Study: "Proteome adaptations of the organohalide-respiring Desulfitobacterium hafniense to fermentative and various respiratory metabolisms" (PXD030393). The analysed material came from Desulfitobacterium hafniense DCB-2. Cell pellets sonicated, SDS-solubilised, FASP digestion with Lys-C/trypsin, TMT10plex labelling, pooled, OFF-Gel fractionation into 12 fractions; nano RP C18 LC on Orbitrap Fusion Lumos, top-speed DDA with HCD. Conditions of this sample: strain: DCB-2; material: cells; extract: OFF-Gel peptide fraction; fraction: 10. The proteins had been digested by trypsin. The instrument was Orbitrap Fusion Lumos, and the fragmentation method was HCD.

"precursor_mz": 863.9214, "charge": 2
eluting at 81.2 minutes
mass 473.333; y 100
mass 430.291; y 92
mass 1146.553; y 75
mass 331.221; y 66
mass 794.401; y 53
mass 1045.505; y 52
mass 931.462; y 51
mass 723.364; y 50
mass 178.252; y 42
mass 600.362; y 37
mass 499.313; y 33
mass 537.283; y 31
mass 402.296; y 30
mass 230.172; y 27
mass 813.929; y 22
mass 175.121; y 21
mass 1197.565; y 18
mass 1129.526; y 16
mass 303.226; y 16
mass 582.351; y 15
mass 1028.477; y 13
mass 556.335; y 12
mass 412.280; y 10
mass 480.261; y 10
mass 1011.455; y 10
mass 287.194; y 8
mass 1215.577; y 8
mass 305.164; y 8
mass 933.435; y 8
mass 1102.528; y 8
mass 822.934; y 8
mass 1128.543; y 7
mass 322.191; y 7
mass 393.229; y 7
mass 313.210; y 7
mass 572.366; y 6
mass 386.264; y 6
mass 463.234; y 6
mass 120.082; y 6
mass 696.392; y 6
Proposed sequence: (tmt)-TVC(triox)TNHAWGSAFR, 90%
Molecular formula: C71[13C]4H112N21[15N]O23S | Calculated mass: 1725.8096 Da | Cleavages seen: 12 of 12 | Protein match: Aldehyde oxidase and xanthine dehydrogenase molybdopterin binding (Dhaf_3146, B8G1B6) | Protein positions: 522-534 | Taxon: Desulfitobacterium hafniense | Order not fixed by the main ion series: none
Assignments: b2+ = 430.291, y10+ = 1146.553, b1+ = 331.221, y7+ = 794.401, y9+ = 1045.505, y8+ = 931.462, y6+ = 723.364, y5+ = 537.283, a2+ = 402.296, cleaved tag = 230.172, y1+ = 175.121, y10-NH3+ = 1129.526, a1+ = 303.226, y9-NH3+ = 1028.477, b2-H2O+ = 412.280, y4+ = 480.261, y2-NH3+ = 305.164, b6+ = 933.435, y10-H2O+ = 1128.543, y2+ = 322.191, y3+ = 393.229, y4-NH3+ = 463.234, imm(F) = 120.082